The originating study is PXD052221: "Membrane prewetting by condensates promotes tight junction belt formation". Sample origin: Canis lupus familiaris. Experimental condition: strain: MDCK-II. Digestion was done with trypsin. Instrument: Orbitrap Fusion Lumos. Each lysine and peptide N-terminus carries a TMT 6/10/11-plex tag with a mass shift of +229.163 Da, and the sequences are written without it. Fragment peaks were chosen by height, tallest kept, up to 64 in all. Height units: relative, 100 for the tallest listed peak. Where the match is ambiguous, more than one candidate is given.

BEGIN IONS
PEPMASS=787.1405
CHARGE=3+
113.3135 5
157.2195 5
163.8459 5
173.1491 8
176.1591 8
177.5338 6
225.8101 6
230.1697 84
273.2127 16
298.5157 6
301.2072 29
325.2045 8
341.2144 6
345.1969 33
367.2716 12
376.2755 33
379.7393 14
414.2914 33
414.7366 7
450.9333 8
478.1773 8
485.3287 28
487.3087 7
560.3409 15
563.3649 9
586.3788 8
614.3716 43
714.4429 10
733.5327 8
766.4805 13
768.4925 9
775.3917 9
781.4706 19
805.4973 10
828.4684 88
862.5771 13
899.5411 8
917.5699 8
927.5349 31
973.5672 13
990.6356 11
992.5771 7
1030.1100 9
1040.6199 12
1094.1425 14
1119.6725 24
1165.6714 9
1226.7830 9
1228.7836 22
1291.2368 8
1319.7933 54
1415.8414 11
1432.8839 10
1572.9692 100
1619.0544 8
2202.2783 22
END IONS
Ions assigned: tag ion (230.1697) | a1 (273.2127) | b1 (301.2072) | y2++ (367.2716) | y1 (376.2755) | b2 (414.2914) | b3 (485.3287) | y4-NH3++ (487.3087) | y5++ (560.3409) | a4 (586.3788) | b4 (614.3716) | y2 (733.5327) | y9++ (766.4805) | precursor-NH3+++ (781.4706) | b6 (828.4684) | y3 (862.5771) | a7 (899.5411) | b7 (927.5349) | y13++ (973.5672) | y4 (990.6356) | b14++ (992.5771) | y14++ (1030.1100) | b8 (1040.6199) | y5 (1119.6725) | y7 (1319.7933) | y8-NH3 (1415.8414) | y8 (1432.8839)
Leading candidate: ALAEVDVISLEQEKK [99%]
Calculated monoisotopic mass: 2358.3979 Da
Precursor mass error: +0.8 ppm
Share of listed intensity explained: 63%
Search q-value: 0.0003
Protein: WD repeat-containing protein 46 (WDR46, Q5TJE7)
Protein positions: 521-535
Organism: Canis lupus
Neutral mass: 2358.400 Da
Order not fixed by the main ion series: V5-D6, S9-L10